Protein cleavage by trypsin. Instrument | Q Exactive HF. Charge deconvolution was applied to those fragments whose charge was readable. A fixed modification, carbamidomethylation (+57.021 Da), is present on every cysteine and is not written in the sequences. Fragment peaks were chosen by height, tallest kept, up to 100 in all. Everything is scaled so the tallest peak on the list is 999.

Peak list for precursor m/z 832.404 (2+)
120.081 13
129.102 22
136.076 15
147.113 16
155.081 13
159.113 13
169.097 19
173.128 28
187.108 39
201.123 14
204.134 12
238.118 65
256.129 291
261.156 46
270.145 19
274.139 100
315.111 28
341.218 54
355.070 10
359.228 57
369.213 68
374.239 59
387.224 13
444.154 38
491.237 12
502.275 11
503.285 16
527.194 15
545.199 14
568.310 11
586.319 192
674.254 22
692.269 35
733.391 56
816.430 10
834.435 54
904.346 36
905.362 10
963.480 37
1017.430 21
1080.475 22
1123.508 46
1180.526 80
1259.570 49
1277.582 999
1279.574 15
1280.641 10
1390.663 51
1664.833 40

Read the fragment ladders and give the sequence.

Precursor at m/z 832.404 and 2+, hence neutral mass 1662.793 Da.

From a start of water plus a proton (19.018), the y ions read from the C-terminal end:
y1 147.113: +128.095 = K
y2 204.134: +57.021 = G
y3 261.156: +57.022 = G
y4 374.239: +113.083 = L/I
y6 586.319: +212.080 = a mass that would fit D + P
y7 733.391: +147.072 = F
y8 834.435: +101.044 = T
y9 963.480: +129.045 = E
y10 1123.508: +160.028 = C(+57.02)
y11 1180.526: +57.018 = G
y12 1277.582: +97.056 = P
y13 1390.663: +113.081 = L/I
From the last y ion up to MH+: 273.14 = a stretch that the mass alone does not identify

b ladder (N-terminus first), start = proton (1.007):
b2 187.108: +186.101 = a mass that would fit S + V
b3 274.139: +87.031 = S
b4 387.224: +113.085 = L/I

Together the steps give [186.101]SLPGCETF[212.080]LGGK, with each open stretch written as its mass. Mass does not tell L from I, so L stands for either.

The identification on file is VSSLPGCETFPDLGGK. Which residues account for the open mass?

186.101: VS, 186.100 by calculation
212.080: PD, 212.080 by calculation
Peptide mass: 1662.792 Da (calculated).

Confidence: confident, 99%
Assigned peaks: {"120.081": "imm(F)", "129.102": "y1-18", "147.113": "y1", "155.081": "int. PG", "159.113": "a2", "169.097": "b2-18", "173.128": "int. SL-28", "187.108": "b2", "201.123": "int. SL", "204.134": "y2", "256.129": "b3-18", "261.156": "y3", "274.139": "b3", "315.111": "int. PGC", "359.228": "a4", "369.213": "b4-18", "374.239": "y4", "387.224": "b4", "444.154": "int. PGCE", "545.199": "int. PGCET", "568.310": "y6-18", "586.319": "y6", "692.269": "int. PGCETF", "733.391": "y7", "816.430": "y8-18", "834.435": "y8", "963.480": "y9", "1123.508": "y10", "1180.526": "y11", "1259.570": "y12-18", "1277.582": "y12", "1390.663": "y13"}